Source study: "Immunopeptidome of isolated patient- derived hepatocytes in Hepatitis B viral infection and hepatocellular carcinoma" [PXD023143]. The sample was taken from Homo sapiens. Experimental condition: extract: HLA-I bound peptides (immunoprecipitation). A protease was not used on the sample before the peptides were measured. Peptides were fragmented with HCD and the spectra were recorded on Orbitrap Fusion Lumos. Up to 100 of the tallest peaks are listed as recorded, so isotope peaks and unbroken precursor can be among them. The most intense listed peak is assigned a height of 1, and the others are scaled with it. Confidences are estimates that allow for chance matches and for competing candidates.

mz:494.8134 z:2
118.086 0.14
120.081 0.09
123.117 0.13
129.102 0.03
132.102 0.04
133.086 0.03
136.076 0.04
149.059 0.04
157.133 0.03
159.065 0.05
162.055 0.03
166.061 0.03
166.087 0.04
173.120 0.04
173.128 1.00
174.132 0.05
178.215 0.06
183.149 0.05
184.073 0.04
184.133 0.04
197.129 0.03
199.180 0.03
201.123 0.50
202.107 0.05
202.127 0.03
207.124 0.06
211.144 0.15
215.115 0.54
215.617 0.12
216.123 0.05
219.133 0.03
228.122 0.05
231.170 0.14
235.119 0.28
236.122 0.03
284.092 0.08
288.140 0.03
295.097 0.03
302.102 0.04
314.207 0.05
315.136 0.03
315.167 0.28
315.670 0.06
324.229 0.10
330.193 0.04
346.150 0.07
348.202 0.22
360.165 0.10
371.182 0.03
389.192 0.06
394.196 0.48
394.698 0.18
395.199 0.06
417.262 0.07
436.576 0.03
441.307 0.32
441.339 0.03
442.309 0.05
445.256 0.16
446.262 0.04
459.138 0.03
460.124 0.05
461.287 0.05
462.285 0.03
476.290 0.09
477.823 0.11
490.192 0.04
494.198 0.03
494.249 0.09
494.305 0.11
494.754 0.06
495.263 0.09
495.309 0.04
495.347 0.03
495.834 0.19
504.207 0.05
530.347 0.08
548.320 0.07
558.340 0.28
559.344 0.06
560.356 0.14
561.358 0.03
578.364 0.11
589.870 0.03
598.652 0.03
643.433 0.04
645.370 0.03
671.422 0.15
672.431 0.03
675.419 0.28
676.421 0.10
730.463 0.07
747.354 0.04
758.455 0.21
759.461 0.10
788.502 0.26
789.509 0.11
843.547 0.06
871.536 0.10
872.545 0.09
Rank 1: SLLPHPIIV
Certainty: 99%
Chemical formula: C48H81N11O11
Matched intensity: 47%
Bond coverage: 7 of 8
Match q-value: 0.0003
From protein: TBC1 domain family member 8 (TBC1D8, O95759)
Protein's organism: Homo sapiens
Precursor neutral mass: 987.612 Da
Explained peaks:
- y(1), 118.086
- a(2), 173.128
- a(2) M+1, 174.132
- b(2), 201.123
- b(2) M+1, 202.127
- y(2), 231.170
- b(3), 314.207
- internal LLP, 324.229
- internal LPH, 348.202
- y(4), 441.307
- y(4) M+1, 442.309
- internal LPHP, 445.256
- internal LPHP M+1, 446.262
- internal LLPH, 461.287
- internal LLPH M+1, 462.285
- b(5), 548.320
- internal PHPII, 558.340
- internal PHPII M+1, 559.344
- y(5), 578.364
- b(6), 645.370
- y(6), 675.419
- y(6) M+1, 676.421
- a(7), 730.463
- b(7), 758.455
- b(7) M+1, 759.461
- y(7), 788.502
- y(7) M+1, 789.509
- a(8), 843.547
- b(8), 871.536
- b(8) M+1, 872.545